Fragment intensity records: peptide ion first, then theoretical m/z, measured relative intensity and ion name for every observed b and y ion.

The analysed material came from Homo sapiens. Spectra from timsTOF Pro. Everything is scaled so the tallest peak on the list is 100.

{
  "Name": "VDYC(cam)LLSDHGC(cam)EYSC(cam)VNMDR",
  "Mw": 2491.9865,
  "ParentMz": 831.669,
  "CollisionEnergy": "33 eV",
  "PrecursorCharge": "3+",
  "peakList": [[651.2807, 100, "b5"], [794.3284, 59, "y6"], [865.3218, 71, "y14(2+)"], [881.3604, 27, "y7"], [921.8638, 45, "y15(2+)"], [978.4059, 10, "y16(2+)"], [1058.4211, 73, "y17(2+)"], [1103.4827, 18, "b9"], [1139.9529, 57, "y18(2+)"], [1197.4663, 38, "y19(2+)"], [1320.5348, 25, "b11"]]
}

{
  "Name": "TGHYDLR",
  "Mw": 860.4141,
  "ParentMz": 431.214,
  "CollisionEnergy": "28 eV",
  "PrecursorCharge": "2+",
  "peakList": [[288.2030, 89, "y2"], [296.1353, 38, "b3"], [403.2299, 21, "y3"], [566.2933, 53, "y4"], [574.2256, 38, "b5"], [703.3522, 100, "y5"], [760.3737, 36, "y6"]]
}

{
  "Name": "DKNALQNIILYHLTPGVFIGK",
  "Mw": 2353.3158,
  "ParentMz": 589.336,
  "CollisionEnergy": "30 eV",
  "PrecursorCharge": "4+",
  "peakList": [[204.1343, 74, "y2"], [429.2092, 81, "b4"], [464.2867, 59, "y4"], [534.8137, 59, "y10(2+)"], [542.2933, 25, "b5"], [670.3519, 83, "b6"], [672.8873, 72, "y12(2+)"], [717.4294, 39, "y7"], [729.4294, 100, "y13(2+)"], [784.3948, 42, "b7"], [818.4771, 59, "y8"], [897.4789, 6, "b8"], [931.5612, 6, "y9"], [1068.6200, 25, "y10"], [1231.6833, 36, "y11"]]
}

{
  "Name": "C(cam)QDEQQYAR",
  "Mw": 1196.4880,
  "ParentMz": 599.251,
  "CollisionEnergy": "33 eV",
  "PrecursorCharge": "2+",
  "peakList": [[246.1561, 88, "y2"], [404.1234, 61, "b3"], [409.2194, 68, "y3"], [537.2780, 70, "y4"], [661.2246, 65, "b5"], [665.3365, 47, "y5"], [794.3792, 14, "y6"], [909.4061, 100, "y7"], [1037.4647, 62, "y8"]]
}

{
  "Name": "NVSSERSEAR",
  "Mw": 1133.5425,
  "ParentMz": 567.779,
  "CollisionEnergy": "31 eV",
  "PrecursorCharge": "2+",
  "peakList": [[301.1506, 49, "b3"], [462.2307, 100, "y4"], [618.3318, 45, "y5"], [747.3744, 50, "y6"], [760.3584, 36, "b7"], [834.4064, 29, "y7"], [921.4385, 39, "y8"], [1020.5068, 12, "y9"]]
}

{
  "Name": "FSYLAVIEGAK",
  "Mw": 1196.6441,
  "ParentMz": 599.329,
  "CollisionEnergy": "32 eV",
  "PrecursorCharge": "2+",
  "peakList": [[275.1714, 60, "y3"], [404.2140, 62, "y4"], [511.2551, 47, "b4"], [517.2980, 46, "y5"], [616.3665, 100, "y6"], [687.4036, 62, "y7"], [800.4876, 66, "y8"], [963.5510, 52, "y9"], [1050.5830, 67, "y10"]]
}

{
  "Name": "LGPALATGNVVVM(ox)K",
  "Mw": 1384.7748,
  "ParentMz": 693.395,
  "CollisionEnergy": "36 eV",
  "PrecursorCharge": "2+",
  "peakList": [[268.1656, 54, "b3"], [339.2027, 46, "b4"], [393.2166, 78, "y3"], [452.2867, 89, "b5"], [492.2850, 58, "y4"], [523.3239, 82, "b6"], [591.3535, 51, "y5"], [624.3715, 100, "b7"], [681.3930, 51, "b8"], [705.3964, 62, "y6"], [762.4178, 51, "y7"], [795.4359, 55, "b9"], [863.4655, 71, "y8"], [934.5026, 56, "y9"], [1047.5867, 28, "y10"], [1118.6238, 55, "y11"], [1272.6980, 27, "y13"]]
}

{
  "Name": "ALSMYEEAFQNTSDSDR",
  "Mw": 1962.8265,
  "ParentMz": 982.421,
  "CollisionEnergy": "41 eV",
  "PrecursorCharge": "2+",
  "peakList": [[492.2049, 93, "y4"], [566.2643, 61, "b5"], [579.2369, 98, "y5"], [680.2845, 42, "y6"], [695.3069, 100, "b6"], [794.3275, 63, "y7"], [824.3495, 73, "b7"], [895.3866, 64, "b8"], [922.3861, 29, "y8"], [1042.4550, 61, "b9"], [1069.4545, 41, "y9"], [1140.4916, 54, "y10"], [1269.5342, 43, "y11"]]
}

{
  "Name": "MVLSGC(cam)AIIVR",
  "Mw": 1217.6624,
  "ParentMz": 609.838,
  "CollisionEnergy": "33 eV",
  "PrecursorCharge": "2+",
  "peakList": [[231.1162, 28, "b2"], [344.2002, 39, "b3"], [387.2714, 47, "y3"], [431.2323, 30, "b4"], [500.3555, 27, "y4"], [571.3926, 17, "y5"], [731.4233, 33, "y6"], [788.4447, 38, "y7"], [875.4767, 100, "y8"], [945.4896, 4, "b9"], [988.5608, 43, "y9"], [1087.6293, 55, "y10"]]
}

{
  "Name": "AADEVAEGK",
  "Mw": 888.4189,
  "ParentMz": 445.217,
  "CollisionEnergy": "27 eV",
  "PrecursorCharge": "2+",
  "peakList": [[204.1343, 42, "y2"], [258.1085, 43, "b3"], [333.1768, 45, "y3"], [387.1510, 19, "b4"], [404.2140, 80, "y4"], [486.2195, 17, "b5"], [503.2824, 16, "y5"], [632.3250, 44, "y6"], [747.3519, 100, "y7"], [818.3890, 62, "y8"]]
}

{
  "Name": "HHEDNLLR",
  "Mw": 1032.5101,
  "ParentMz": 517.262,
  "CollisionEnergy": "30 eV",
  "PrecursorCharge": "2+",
  "peakList": [[275.1251, 100, "b2"], [401.2871, 70, "y3"], [515.3300, 70, "y4"], [630.3569, 76, "y5"], [746.3217, 8, "b6"], [759.3995, 36, "y6"], [896.4584, 64, "y7"]]
}